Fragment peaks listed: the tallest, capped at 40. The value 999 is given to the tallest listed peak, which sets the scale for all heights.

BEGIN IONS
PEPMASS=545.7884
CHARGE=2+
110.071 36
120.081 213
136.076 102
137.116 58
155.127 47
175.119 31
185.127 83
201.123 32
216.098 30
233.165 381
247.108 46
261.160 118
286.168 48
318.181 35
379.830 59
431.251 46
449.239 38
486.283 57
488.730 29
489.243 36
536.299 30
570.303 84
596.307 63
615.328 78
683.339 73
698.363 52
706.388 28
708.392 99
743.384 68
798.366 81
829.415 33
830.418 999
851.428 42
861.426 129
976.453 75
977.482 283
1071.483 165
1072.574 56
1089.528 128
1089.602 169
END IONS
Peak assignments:
155.127  y1 +K(+8)
286.168  y2 +M
486.283  y4 +TV
615.328  y5 +E
743.384  y6 +Q
830.418  y7 +S
977.482  y8 +F
489.243  y8 2+
261.160  b2 +LF
137.116  y1-H2O
233.165  a2
201.123  int(TV)
216.098  int(SQ)
120.081  immonium F
Peptide: LFSQETVMK(+8)
Confidence in the match: 99%
Elemental formula: C42[13C]6H79N9[15N]2O15S; Intensity explained: 57%; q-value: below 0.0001; Protein's organism: Homo sapiens

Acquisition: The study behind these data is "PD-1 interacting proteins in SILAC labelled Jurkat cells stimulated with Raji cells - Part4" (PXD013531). The sample was taken from Homo sapiens. Recorded for this sample: strain: Jurkat T cells with heavy-labelled Raji B cells; material: PD-1-OST affinity-purified complexes from cell lysate; extract: Strep-Tactin affinity purification. Cleavage enzyme: trypsin. Acquired on Orbitrap Fusion Lumos. Charge deconvolution was applied to those fragments whose charge was readable.